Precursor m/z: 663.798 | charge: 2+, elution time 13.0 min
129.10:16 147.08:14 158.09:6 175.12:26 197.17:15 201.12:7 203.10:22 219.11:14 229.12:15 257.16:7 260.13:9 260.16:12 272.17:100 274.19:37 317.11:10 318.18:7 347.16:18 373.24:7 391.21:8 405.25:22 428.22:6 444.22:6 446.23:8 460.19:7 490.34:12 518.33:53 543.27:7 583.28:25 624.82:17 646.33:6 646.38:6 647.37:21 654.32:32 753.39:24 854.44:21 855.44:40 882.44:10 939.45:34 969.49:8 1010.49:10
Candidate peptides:
1) SDNAGEVASFSSR | 99%
Modified residues: none
Elemental formula: C53H83N17O23
Share of listed intensity explained: 24%
Observed mass: 1325.581 Da
Order not fixed by the main ion series: S1-N3, S9-S12
Annotated peaks:
129.10 16 none
147.08 14 none
158.09 6 y1-NH3
175.12 26 y1
197.17 15 none
201.12 7 none
203.10 22 none
219.11 14 none
229.12 15 none
257.16 7 none
260.13 9 none
260.16 12 none
272.17 100 none
274.19 37 none
317.11 10 b3
318.18 7 none
347.16 18 none
373.24 7 none
391.21 8 none
405.25 22 none
428.22 6 none
444.22 6 none
446.23 8 none
460.19 7 none
490.34 12 none
518.33 53 none
543.27 7 none
583.28 25 y5
624.82 17 none
646.33 6 none
646.38 6 none
647.37 21 none
654.32 32 y6
753.39 24 y7
854.44 21 none
855.44 40 none
882.44 10 y8
939.45 34 y9
969.49 8 none
1010.49 10 y10

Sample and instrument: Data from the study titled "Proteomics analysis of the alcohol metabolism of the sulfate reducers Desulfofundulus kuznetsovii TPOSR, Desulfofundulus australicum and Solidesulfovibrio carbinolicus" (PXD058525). Sample conditions: organism: Desulfofundulus kuznetsovii; strain: TPOSR; material: cells; genotype: wild type; treatment: electron donor: lactate (control); dose: 20 mM; time: mid-exponential phase; setting: 55 °C. Peptides were produced with trypsin as the protease. Mass spectrometer: Orbitrap Exploris 480. Fragmentation method: HCD.